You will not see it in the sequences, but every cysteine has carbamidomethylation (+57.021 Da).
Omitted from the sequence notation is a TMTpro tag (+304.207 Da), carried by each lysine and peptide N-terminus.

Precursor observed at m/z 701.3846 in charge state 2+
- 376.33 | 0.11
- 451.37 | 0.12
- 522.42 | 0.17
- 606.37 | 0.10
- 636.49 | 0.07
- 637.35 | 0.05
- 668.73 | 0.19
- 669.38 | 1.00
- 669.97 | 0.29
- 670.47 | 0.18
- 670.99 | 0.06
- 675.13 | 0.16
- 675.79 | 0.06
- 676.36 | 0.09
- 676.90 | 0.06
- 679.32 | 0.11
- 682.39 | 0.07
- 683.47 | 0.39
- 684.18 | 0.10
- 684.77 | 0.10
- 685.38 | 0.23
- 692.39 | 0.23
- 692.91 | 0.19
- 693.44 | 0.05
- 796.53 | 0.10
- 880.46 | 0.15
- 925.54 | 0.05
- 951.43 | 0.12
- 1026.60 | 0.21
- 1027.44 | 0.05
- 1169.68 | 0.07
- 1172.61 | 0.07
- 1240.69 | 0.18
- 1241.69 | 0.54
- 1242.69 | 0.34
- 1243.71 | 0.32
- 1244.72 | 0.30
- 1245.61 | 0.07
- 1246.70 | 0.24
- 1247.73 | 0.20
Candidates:
  ATENCAK | very strong
Modified residues: only the fixed ones | Elemental formula: C46[13C]14H102N12[15N]4O19S | Bonds covered: 6 of 6 | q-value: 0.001 | Protein match: Zinc finger protein 638 (ZNF638, Q14966) | Protein positions: 875-881 | Organism: Homo sapiens
Fragment annotation:
y6	1026.60
y2	522.42
b5	880.46
b6	951.43
y1	451.37
b1	376.33
y4	796.53
b3	606.37
y3	682.39
y5	925.54
y6 iso1	1027.44

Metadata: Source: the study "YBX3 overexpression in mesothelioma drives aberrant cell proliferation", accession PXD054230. Derived from Homo sapiens. Sample details: material: cultured cells; extract: OOPS interface (RNA-bound proteins); mixed conditions: mesothelioma patient-derived cell lines 7T, 8T, 13T and healthy primary control cells. Digestion: trypsin. Mass spectrometer Orbitrap Fusion Lumos, fragmentation CID. Expect fragment mass errors of up to 0.5 m/z.